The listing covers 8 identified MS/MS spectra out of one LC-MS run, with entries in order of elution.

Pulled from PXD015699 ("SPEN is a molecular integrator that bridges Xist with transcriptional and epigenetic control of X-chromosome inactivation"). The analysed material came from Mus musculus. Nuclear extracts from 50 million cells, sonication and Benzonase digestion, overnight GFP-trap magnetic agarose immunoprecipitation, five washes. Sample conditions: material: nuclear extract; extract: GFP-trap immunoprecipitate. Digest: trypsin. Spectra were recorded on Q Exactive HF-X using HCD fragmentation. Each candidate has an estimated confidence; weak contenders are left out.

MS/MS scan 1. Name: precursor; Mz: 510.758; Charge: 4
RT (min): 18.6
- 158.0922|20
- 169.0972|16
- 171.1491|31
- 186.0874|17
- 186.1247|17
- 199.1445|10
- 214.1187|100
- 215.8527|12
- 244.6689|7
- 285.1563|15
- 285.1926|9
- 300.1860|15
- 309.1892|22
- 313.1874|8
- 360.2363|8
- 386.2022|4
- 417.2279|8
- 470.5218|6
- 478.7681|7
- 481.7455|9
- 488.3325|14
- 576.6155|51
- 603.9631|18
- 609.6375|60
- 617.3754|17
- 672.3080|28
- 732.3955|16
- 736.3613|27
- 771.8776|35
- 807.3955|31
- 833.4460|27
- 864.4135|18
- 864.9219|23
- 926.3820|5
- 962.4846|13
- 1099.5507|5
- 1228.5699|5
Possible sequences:
- GGVVNAAKDEHETDEKRGK | 99%
Monoisotopic mass: 2039.0032 Da
Cleavages seen: 13 of 18
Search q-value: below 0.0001
What each peak is: b3 at 214.1187, y16^3 at 609.6375, y15^3 at 576.6155, y13^2 at 771.8776, y14^2 at 807.3955, internal VV-CO at 171.1491, y11^2 at 672.3080, y12^2 at 736.3613, y7 at 833.4460, y15^2 M+1 at 864.9219, y5^2 at 309.1892, internal NA-CO at 158.0922, y15^2 at 864.4135, a3 at 186.1247, internal NA at 186.0874, y5 at 617.3754, y6 at 732.3955, internal VNA at 285.1563, y5-H2O^2 at 300.1860, y4 at 488.3325, y8 at 962.4846, internal VV at 199.1445, a4 at 285.1926, y8^2 at 481.7455, y7^2 at 417.2279, y3 at 360.2363, b4 at 313.1874, y4^2 at 244.6689, y9 at 1099.5507, internal AAKD at 386.2022

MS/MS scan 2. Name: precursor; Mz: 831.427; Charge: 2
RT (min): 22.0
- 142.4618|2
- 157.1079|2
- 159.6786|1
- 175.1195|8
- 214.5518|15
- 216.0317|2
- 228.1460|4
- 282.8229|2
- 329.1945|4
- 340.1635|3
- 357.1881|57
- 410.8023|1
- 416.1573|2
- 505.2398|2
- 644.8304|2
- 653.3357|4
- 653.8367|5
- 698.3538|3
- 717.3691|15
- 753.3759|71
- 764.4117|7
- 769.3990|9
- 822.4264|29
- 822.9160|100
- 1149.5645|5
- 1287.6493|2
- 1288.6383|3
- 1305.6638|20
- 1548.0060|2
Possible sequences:
- RAEPPGREAPGPAGSGR | 90%
Monoisotopic mass: 1660.8394 Da
Cleavages seen: 7 of 16
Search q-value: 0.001
What each peak is: prec-NH3^2 at 822.9160, y16^2 at 753.3759, b3 at 357.1881, prec-H2O^2 at 822.4264, y14 at 1305.6638, y9 at 769.3990, y1 at 175.1195, b7 at 764.4117, y14^2 M+1 at 653.8367, b2 at 228.1460, a3 at 329.1945, y14^2 at 653.3357, y14-NH3 at 1288.6383, y8 at 698.3538, b3-NH3 at 340.1635, y14-H2O at 1287.6493, y1-H2O at 157.1079, y14-NH3^2 at 644.8304

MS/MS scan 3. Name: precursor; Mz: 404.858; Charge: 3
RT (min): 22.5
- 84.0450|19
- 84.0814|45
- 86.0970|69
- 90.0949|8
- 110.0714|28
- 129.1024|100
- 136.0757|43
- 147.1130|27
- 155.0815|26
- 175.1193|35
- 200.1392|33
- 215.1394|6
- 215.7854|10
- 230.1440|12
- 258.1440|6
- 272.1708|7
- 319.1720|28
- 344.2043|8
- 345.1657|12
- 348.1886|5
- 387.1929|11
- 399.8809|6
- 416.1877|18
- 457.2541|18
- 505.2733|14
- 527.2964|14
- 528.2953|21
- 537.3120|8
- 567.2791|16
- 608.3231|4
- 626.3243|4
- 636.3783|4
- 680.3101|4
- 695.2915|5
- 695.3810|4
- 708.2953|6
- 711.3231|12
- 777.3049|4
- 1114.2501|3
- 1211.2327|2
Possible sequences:
- GRSDYESVGSR | 90%
Monoisotopic mass: 1211.5531 Da
Cleavages seen: 4 of 10
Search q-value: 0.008
What each peak is: imm Y at 136.0757, y1 at 175.1193, y3 at 319.1720, imm E-H2O at 84.0450, b4 at 416.1877, y5 at 505.2733, b6 at 708.2953

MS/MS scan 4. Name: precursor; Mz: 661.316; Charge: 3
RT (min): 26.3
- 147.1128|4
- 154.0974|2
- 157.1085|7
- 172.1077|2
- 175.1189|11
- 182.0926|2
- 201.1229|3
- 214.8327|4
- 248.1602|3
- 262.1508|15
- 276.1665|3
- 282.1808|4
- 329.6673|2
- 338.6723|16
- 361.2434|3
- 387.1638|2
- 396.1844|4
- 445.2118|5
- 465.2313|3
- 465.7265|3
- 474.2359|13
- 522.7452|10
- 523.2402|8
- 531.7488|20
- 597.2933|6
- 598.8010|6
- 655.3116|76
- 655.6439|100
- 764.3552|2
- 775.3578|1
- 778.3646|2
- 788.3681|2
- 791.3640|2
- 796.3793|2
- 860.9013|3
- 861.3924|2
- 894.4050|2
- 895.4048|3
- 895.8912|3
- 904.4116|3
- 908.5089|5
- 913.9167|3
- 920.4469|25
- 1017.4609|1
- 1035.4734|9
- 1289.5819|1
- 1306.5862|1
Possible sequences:
- YGSIIDRDDRDERESR | 90%
Monoisotopic mass: 1980.9249 Da
Cleavages seen: 7 of 15
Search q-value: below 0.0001
What each peak is: prec-NH3^3 at 655.6439, prec-H2O^3 at 655.3116, b8 at 920.4469, y8^2 at 531.7488, y5^2 at 338.6723, y2 at 262.1508, y7^2 at 474.2359, y1 at 175.1189, y8-H2O^2 at 522.7452, b9 at 1035.4734, y8-NH3^2 at 523.2402, y1-H2O at 157.1085, y6^2 at 396.1844, b15-H2O^2 at 895.4048, y7-H2O^2 at 465.2313, y7-NH3^2 at 465.7265, b15^2 at 904.4116, internal SI at 201.1229, b14^2 at 860.9013, y6 at 791.3640, internal DRD at 387.1638, y5-H2O^2 at 329.6673, b13^2 at 796.3793, b11-NH3 at 1289.5819, b9-H2O at 1017.4609

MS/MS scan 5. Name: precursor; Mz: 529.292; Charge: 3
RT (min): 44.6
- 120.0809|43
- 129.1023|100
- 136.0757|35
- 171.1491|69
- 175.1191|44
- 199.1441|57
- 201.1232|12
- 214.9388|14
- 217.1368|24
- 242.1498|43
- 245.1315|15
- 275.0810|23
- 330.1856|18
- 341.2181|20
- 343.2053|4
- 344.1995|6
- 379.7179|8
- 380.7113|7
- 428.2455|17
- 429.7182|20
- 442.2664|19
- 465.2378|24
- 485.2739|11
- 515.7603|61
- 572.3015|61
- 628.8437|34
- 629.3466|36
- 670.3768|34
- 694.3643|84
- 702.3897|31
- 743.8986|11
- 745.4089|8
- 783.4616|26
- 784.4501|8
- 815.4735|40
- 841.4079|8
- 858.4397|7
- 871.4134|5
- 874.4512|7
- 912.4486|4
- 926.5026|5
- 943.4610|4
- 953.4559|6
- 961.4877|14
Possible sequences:
- VVMLLTAGGGGGAGGGRR | 90%
Monoisotopic mass: 1584.8518 Da
Cleavages seen: 8 of 17
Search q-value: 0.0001
What each peak is: y16^2 at 694.3643, a2 at 171.1491, y13^2 at 515.7603, y14^2 at 572.3015, b2 at 199.1441, y1 at 175.1191, y15^2 M+1 at 629.3466, y15^2 at 628.8437, internal ML-CO at 217.1368, y12^2 at 465.2378, y11^2 at 429.7182, b3 at 330.1856, internal ML at 245.1315, y17^2 at 743.8986, y11-NH3 at 841.4079, internal VML at 344.1995

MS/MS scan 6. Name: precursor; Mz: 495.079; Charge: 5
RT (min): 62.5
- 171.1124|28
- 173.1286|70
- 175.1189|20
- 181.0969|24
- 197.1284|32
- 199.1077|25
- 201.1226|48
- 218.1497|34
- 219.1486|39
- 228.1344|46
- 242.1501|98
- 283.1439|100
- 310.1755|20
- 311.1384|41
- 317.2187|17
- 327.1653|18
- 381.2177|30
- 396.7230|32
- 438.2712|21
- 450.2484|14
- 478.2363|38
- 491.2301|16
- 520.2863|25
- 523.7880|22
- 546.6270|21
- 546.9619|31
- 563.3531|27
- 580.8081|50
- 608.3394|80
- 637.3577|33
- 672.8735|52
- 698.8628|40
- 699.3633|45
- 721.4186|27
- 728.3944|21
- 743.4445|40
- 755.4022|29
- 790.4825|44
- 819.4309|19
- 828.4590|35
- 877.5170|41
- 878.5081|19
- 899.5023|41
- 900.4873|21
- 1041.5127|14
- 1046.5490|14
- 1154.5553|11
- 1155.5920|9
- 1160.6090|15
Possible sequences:
- LQIELGKFKAEHDQLLLNYAK | 90%
Monoisotopic mass: 2470.3584 Da
Cleavages seen: 7 of 20
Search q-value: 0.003
What each peak is: b2 at 242.1501, y5 at 608.3394, y2-NH3 at 201.1226, y12-NH3^2 at 699.3633, y12-H2O^2 at 698.8628, y4-NH3 at 478.2363, y2 at 218.1497, b6-NH3 at 637.3577, b14^3 M+1 at 546.9619, y3 at 381.2177, b13^2 at 755.4022, y6 at 721.4186, b14^3 at 546.6270, y15-H2O^2 at 900.4873, b14^2 at 819.4309
Likely co-fragmented peptide: YFPTQALNFAFKDKYK/4 at m/z 496.01, with y2 at 310.1755, b2 at 311.1384, y3 at 438.2712, y6 at 828.4590, y7 at 899.5023, y9 at 1160.6090

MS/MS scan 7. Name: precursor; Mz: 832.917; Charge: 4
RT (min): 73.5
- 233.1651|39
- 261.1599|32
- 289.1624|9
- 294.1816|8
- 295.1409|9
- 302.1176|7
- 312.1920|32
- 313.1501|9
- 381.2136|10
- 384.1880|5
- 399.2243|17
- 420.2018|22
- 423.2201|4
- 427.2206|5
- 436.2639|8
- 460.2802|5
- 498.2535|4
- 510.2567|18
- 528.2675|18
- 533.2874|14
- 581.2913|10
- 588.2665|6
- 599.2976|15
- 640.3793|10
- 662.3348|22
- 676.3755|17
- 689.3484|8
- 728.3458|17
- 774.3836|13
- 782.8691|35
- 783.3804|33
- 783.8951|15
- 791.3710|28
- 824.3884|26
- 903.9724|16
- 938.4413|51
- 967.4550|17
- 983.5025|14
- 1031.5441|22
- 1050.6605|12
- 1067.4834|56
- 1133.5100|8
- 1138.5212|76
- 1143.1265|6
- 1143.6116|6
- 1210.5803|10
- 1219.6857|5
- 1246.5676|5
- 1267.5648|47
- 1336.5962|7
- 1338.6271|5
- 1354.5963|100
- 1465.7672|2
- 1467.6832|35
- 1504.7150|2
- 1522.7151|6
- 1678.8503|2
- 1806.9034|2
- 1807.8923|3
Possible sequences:
- TPSSSQPERLPIGNTIQPSQAATFMNDAIEK | 90%
Monoisotopic mass: 3327.6405 Da
Cleavages seen: 8 of 30
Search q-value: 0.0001
What each peak is: y8 at 967.4550, b17^2 at 903.9724, b15-H2O^2 at 774.3836, y11 at 1210.5803, y6 at 689.3484, y14 at 1522.7151, b6 at 588.2665, y12 at 1338.6271, y4 at 460.2802, b17 M+1 at 1807.8923, y14-H2O at 1504.7150, b16 at 1678.8503, b17 at 1806.9034

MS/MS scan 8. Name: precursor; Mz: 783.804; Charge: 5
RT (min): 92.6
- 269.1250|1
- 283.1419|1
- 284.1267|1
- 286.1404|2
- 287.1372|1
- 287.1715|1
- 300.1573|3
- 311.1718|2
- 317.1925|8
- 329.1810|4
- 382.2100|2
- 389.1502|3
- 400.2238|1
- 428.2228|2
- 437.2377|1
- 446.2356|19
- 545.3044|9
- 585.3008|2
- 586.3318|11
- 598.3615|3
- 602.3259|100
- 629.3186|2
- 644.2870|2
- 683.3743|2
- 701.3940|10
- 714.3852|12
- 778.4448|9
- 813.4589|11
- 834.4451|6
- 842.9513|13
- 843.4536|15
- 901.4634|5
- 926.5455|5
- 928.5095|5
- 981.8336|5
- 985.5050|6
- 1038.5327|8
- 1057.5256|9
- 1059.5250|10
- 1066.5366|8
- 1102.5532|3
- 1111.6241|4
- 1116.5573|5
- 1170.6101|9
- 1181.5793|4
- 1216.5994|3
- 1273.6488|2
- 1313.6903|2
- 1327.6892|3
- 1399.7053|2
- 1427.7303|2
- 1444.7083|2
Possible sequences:
- LNTAEDAKDVIKEIEEFDGLEALRLEGNTVGVEAAR | 90%
Monoisotopic mass: 3913.9909 Da
Cleavages seen: 17 of 35
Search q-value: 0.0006
What each peak is: y6 at 602.3259, y4 at 446.2356, y16^2 M+1 at 843.4536, y16^2 at 842.9513, b13^2 at 714.3852, y7 at 701.3940, b19^2 at 1059.5250, y5 at 545.3044, y15^2 at 778.4448, b10 at 1057.5256, b11 at 1170.6101, b28^3 at 1038.5327, y3 at 317.1925, y19^2 at 985.5050, y16-NH3^2 at 834.4451, b3 at 329.1810, internal GLE at 300.1573, y11 at 1102.5532, b3-H2O at 311.1718, b6 at 644.2870, b4-H2O at 382.2100, y7-H2O at 683.3743, y6-NH3 at 585.3008, b13 at 1427.7303, internal DGL at 286.1404, y4-H2O at 428.2228, internal NTA-H2O at 269.1250, internal NTA at 287.1372, b4 at 400.2238